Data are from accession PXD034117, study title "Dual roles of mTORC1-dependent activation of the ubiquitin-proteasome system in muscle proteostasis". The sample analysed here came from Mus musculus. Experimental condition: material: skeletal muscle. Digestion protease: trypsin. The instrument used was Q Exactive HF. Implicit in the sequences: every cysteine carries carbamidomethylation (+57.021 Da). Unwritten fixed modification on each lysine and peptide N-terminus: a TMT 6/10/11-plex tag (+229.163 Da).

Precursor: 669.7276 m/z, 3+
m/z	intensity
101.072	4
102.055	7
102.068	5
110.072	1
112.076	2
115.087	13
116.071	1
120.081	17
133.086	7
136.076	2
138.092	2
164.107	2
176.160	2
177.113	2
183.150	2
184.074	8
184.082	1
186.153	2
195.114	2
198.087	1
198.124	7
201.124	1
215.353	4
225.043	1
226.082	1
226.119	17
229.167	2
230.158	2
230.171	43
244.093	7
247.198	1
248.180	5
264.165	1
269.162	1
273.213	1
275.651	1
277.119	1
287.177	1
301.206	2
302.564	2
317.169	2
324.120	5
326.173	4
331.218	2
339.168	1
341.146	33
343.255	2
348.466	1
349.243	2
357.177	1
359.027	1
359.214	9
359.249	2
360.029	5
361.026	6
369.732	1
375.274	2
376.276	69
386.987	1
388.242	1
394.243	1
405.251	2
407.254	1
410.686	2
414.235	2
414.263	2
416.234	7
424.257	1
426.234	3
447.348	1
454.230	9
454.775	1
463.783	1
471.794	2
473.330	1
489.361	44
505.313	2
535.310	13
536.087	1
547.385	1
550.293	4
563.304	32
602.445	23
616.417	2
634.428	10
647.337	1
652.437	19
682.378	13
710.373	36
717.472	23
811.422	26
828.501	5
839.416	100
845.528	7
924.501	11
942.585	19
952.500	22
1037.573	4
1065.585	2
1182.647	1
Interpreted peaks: 376.276 [y1]; 489.361 [y2]; 602.445 [y3]; 717.472 [y4]; 845.528 [y5]; 942.585 [y6]; 471.794 [y6(2+)]; 359.214 [b1]; 416.234 [b2]; 563.304 [b3]; 710.373 [b4]; 839.416 [b5]; 952.500 [b6]; 1065.585 [b7]; 359.249 [y1-NH3]; 828.501 [y5-NH3]; 414.263 [y5-H2O(2+)]; 331.218 [a1]; 388.242 [a2]; 535.310 [a3]; 682.378 [a4]; 811.422 [a5]; 924.501 [a6]; 198.124 [internal-PQ-CO]; 226.119 [internal-PQ]; 244.093 [internal-QD]; 277.119 [internal-FE]; 341.146 [internal-PQD]; 357.177 [internal-QDL]; 454.230 [internal-IPQD]; 101.072 [Q immonium]; 102.055 [E immonium]; 120.081 [F immonium]; 230.171 [tag ion]
Ranking: {"EGFFELIPQDLIK": "99%"}
Molecular formula: C90[13C]8H153N17[15N]2O25
Calculated monoisotopic mass: 2006.1494 Da
Explained intensity: 77%
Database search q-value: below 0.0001
Order taken from the database: none